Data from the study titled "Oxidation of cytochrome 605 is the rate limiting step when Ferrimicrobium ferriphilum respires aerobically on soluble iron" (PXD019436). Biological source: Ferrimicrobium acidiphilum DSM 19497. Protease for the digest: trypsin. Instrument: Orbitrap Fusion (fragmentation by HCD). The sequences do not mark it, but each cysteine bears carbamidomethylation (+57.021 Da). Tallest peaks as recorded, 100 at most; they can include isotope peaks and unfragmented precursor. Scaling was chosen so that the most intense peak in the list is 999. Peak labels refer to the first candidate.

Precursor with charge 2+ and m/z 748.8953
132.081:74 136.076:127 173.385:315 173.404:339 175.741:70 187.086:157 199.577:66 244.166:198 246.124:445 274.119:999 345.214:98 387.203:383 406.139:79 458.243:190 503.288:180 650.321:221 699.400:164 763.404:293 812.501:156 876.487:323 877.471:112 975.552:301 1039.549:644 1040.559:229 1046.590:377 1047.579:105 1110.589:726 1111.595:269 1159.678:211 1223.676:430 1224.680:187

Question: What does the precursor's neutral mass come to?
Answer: It is 1495.776 Da, since (m/z − 1.00728) × 2 gives that value.

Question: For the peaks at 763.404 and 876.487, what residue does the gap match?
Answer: gap=113.083; residue=leucine or isoleucine (L/I); residue mass=113.084

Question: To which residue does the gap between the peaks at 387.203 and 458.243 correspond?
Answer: Delta = 71.040; match: alanine (A) (residue mass 71.037).

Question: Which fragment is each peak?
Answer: 274.119 = b2, 1110.589 = y10, 1039.549 = y9, 246.124 = a2, 1223.676 = y11, 387.203 = b3, 1046.590 = y10-CH4SO, 876.487 = y8, 975.552 = y9-CH4SO, 763.404 = y7, 1111.595 = y10 isotope, 1040.559 = y9 isotope, 650.321 = y6, 1159.678 = y11-CH4SO, 244.166 = y2, 458.243 = b4, 1224.680 = y11 isotope, 503.288 = y5, 136.076 = imm Y, 345.214 = y3

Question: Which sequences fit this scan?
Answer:
- SWLAYLLM[Oxidation]GTTPK: 0.99